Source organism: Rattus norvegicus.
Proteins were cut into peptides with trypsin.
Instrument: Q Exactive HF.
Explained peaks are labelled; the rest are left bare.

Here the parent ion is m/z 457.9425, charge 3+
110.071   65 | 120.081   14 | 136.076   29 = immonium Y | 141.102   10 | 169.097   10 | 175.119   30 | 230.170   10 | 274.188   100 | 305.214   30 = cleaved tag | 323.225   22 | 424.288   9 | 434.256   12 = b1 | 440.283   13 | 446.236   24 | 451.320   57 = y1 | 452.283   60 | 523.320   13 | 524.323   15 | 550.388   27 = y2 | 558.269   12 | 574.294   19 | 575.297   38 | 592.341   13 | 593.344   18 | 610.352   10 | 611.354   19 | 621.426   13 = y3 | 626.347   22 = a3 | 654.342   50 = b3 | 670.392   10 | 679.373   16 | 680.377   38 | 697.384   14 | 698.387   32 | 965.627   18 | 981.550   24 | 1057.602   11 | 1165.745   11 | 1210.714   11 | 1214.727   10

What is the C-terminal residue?
Lysine [K].

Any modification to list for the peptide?
Yes; a TMTpro tag on the N-terminus and a TMTpro tag on K7.

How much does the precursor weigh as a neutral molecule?
Result 1370.806 Da; calc: (m/z − 1.00728) × 3.

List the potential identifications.
(+304.21)-EGYPAVK(+304.21)
Conf.: probable
Lower-ranked matches: -
Apparently also in the isolation window: (+304.21)-FASSVQGDVR [z=3] - y1 175.119, y2 274.188, y4 446.236, b2 523.320, y5 574.294, b3 610.352, b4 697.384